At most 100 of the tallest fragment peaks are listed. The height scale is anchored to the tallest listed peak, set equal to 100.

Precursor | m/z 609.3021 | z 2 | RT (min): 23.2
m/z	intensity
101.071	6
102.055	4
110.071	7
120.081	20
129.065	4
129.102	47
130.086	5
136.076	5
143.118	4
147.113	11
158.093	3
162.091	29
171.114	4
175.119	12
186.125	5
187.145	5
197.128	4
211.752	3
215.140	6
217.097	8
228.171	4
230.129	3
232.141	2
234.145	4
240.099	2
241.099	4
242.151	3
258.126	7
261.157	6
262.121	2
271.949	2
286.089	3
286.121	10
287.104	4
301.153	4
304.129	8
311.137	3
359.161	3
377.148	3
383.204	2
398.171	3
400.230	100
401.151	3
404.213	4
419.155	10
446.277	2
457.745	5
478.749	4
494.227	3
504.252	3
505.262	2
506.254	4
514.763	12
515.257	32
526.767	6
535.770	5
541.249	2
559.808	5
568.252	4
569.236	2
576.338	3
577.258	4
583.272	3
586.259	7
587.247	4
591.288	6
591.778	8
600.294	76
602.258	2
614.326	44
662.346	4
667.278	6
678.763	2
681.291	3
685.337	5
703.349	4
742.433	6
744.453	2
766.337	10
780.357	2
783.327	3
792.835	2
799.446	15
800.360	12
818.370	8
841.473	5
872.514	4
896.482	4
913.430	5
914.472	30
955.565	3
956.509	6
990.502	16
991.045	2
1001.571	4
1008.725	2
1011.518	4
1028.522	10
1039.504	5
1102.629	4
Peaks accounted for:
ion	m/z
y4	400.23
prec-18^2+	600.29
y6	614.33
y5	515.26
y9	914.47
a1	162.09
Imm-F	120.08
y8	799.45
b7-18	800.36
y10^2+	514.76
y1	175.12
b3	419.16
b2-18	286.12
y10	1028.52
b2	304.13
b7	818.37
b5-18	586.26
y7	742.43
int AG-28	101.07
y9^2+	457.75
b6-18	685.34
int GK	186.13
int AG	129.07
y10-17^2+	506.25
b2-17	287.10
int DGK	301.15
b6	703.35
int KV	228.17
b5-17	587.25
y1-17	158.09
b3-18	401.15
y2	232.14
y4-17	383.20
Proposed sequence: (ac)-FNDGKVDPAGR 0.99
Chemical formula: C52H80N16O18 | Calculated monoisotopic mass: 1216.5837 Da | Mass error: +4.9 ppm | Cleavages seen: 9 of 10 | Source protein: Regucalcin (RGN, Q15493) | Residues: 102-112 | Taxon: Homo sapiens | Observed mass: 1216.590 Da | Stretches of unproven order: P8-A9

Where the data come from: Derived from Homo sapiens. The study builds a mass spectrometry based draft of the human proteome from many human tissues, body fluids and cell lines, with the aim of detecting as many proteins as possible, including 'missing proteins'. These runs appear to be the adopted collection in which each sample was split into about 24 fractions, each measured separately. The proteins underwent trypsin digestion. The experiment used HCD for fragmentation.